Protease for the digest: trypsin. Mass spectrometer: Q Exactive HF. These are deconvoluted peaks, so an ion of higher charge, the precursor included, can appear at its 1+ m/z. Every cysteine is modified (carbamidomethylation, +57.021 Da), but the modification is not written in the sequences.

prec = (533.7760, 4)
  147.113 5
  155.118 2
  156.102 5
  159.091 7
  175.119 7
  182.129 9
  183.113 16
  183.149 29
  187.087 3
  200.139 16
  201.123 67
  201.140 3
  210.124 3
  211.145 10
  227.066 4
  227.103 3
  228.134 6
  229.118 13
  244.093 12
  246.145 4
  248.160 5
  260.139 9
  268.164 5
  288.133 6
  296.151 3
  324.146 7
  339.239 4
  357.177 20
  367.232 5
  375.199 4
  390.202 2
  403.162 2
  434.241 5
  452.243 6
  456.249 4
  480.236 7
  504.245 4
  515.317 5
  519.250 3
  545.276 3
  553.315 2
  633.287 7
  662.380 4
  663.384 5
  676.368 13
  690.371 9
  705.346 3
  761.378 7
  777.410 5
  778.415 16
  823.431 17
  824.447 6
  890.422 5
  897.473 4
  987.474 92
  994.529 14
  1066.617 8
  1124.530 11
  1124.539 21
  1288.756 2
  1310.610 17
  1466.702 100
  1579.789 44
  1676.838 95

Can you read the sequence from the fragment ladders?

With m/z 533.7760 and charge 4+, the precursor has a neutral mass of 2131.075 Da.

The y-ion series, read from the C-terminus, with a start of 19.018 (water plus a proton):
y1 175.119: +156.101 = R
y3 375.199: +200.080 = a gap (could be A + E, in either order)
y4 504.245: +129.046 = E
y5 633.287: +129.042 = E
y6 761.378: +128.091 = K
y7 890.422: +129.044 = E
y8 987.474: +97.052 = P
y9 1124.530: +137.056 = H
y10 1310.610: +186.080 = W
y 1466.702: +156.092 = a gap (could be R, or G + V, in either order)
y 1579.789: +113.087 = L/I
y 1676.838: +97.049 = P
Gap between the last y ion and the whole peptide (MH+): 455.24 = an unread stretch

b series, reading in from the N-terminus, initial value a proton (1.007):
b2 229.118: +228.111 = a gap (could be D + L/I, or E + V, or M + P, in either order)
b3 357.177: +128.059 = Q
b4 456.249: +99.072 = V

Partial sequence: [gap 228.111]QVPL[gap 156.092]WHPEKEE[gap 200.080]R. L is written for L/I.

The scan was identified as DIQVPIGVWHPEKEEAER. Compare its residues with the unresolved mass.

228.111 = DI (calculated 228.111)
156.092 = GV (calculated 156.090)
200.080 = AE (calculated 200.080)
The whole peptide comes to 2131.070 Da, against 2131.075 measured.

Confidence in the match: high
What each peak is:
175.119	y1
375.199	y3
504.245	y4
633.287	y5
761.378	y6
890.422	y7
987.474	y8
1124.530	y9
1310.610	y10
705.346	y11++
1466.702	y12
1579.789	y13
1676.838	y14
229.118	b2
357.177	b3
456.249	b4
201.123	a2
183.149	internal-PI-CO
200.139	internal-QV-CO
211.145	internal-PI
227.103	internal-PE
228.134	internal-QV
268.164	internal-PIG
296.151	internal-WH-CO
324.146	internal-WH
367.232	internal-VPIG
480.236	internal-GVWH
553.315	internal-PIGVW
690.371	internal-PIGVWH
159.091	imm(W)